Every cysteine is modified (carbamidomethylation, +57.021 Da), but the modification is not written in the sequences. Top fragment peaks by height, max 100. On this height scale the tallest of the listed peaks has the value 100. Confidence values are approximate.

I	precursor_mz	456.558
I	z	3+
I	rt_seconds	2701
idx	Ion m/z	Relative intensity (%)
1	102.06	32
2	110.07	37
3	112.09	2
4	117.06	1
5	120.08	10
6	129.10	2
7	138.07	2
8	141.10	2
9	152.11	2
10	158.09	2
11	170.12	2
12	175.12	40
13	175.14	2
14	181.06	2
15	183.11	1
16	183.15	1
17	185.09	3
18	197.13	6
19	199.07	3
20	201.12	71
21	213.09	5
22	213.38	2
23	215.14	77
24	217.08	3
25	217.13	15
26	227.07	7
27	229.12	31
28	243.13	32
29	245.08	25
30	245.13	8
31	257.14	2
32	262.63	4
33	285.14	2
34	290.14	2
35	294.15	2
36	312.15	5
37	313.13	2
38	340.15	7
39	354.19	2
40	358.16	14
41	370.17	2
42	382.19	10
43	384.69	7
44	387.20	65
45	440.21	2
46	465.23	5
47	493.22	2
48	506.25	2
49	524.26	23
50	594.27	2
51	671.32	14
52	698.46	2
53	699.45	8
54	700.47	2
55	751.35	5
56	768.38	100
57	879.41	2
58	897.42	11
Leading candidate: LEDLEPFHPDR (confidence 99%)
Molecular formula: C61H90N16O20 | Theoretical neutral mass: 1366.6517 Da | Cleavages seen: 9 of 10 | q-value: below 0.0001 | From protein: Signal recognition particle protein (ffh, A0AAD3ZZP9) | Location: 283-293 | Neutral mass: 1366.652 Da | Stretches of unproven order: L1-E2
Explained peaks:
102.06 → imm(E)
110.07 → imm(H)
112.09 → imm(R-NH3)
120.08 → imm(F)
158.09 → y1-NH3+
175.12 → y1+
185.09 → int. PD-CO
201.12 → int. DL-CO
213.09 → int. PD
215.14 → a2+
217.08 → int. ED-CO
217.13 → int. PF-CO
227.07 → int. ED-H2O
229.12 → int. DL
243.13 → b2+
245.08 → int. ED
245.13 → int. PF
257.14 → int. FH-CO
262.63 → y4++
285.14 → int. FH
290.14 → y2+
340.15 → b3-H2O+
358.16 → b3+
370.17 → y3-NH3+
382.19 → int. PFH
384.69 → y6++
387.20 → y3+
440.21 → y7-H2O++
506.25 → y4-H2O+
524.26 → y4+
594.27 → int. PFHPD
671.32 → y5+
751.35 → y6-NH3+
768.38 → y6+
879.41 → y7-H2O+
897.42 → y7+

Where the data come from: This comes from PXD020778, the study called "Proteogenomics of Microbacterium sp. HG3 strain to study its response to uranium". Sample from Microbacterium sp. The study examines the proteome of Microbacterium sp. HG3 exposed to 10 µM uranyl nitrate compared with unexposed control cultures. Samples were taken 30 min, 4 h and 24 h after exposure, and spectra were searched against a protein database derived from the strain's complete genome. Recorded for this sample: strain: HG3. Enzyme: trypsin. MS used: Q Exactive HF.